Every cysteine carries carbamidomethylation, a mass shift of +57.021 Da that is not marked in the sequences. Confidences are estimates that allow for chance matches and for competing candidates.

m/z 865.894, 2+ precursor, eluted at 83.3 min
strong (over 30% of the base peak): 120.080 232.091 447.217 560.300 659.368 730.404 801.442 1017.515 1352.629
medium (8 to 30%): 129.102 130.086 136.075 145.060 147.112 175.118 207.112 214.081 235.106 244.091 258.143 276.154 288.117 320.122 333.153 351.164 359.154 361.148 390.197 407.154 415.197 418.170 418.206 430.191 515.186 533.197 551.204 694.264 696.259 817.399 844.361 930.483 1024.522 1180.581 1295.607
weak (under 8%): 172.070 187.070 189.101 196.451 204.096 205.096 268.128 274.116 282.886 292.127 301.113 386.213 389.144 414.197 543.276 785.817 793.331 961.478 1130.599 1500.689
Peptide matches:
- SGSFGDYSEAAVIGNEK 99%
Mods: none
Chemical formula: C74H111N19O29
Matched intensity: 84%
Backbone bonds with an ion: 15 of 16
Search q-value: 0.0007
Source protein: Keratin 99 (LOC115581206, A0A671TU92)
Location: 152-168
Precursor neutral mass: 1729.773 Da
Order not shown by the fragments: S1-G2
Peak assignments:
| m/z | ion |
|---|---|
| 120.080 | F immonium |
| 129.102 | y1-H2O |
| 130.086 | y1-NH3 |
| 136.075 | Y immonium |
| 145.060 | b2 |
| 147.112 | y1 |
| 172.070 | internal GN |
| 204.096 | a3 |
| 205.096 | internal FG |
| 207.112 | internal SF-CO |
| 214.081 | b3-H2O |
| 232.091 | b3 |
| 235.106 | internal SF |
| 244.091 | internal NE |
| 258.143 | y2-H2O |
| 274.116 | internal GSF-H2O |
| 276.154 | y2 |
| 288.117 | internal SEA |
| 292.127 | internal GSF |
| 301.113 | internal GNE |
| 320.122 | internal FGD |
| 359.154 | internal SEAA |
| 361.148 | b4-H2O |
| 390.197 | y3 |
| 407.154 | internal SFGD |
| 414.197 | internal IGNE |
| 418.170 | b5-H2O |
| 430.191 | y4-NH3 |
| 447.217 | y4 |
| 533.197 | b6-H2O |
| 543.276 | y5-NH3 |
| 551.204 | b6 |
| 560.300 | y5 |
| 659.368 | y6 |
| 696.259 | b7-H2O |
| 730.404 | y7 |
| 801.442 | y8 |
| 930.483 | y9 |
| 1017.515 | y10 |
| 1180.581 | y11 |
| 1295.607 | y12 |
| 1352.629 | y13 |

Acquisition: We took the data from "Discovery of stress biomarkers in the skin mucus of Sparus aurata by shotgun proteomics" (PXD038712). The sample was taken from Sparus aurata. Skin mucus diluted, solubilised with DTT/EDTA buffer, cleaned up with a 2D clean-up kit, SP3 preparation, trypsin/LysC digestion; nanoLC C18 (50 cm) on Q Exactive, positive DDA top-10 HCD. Sample details: material: skin mucus; treatment: hypoxia. Cleavage enzyme: trypsin. Spectra from Q Exactive.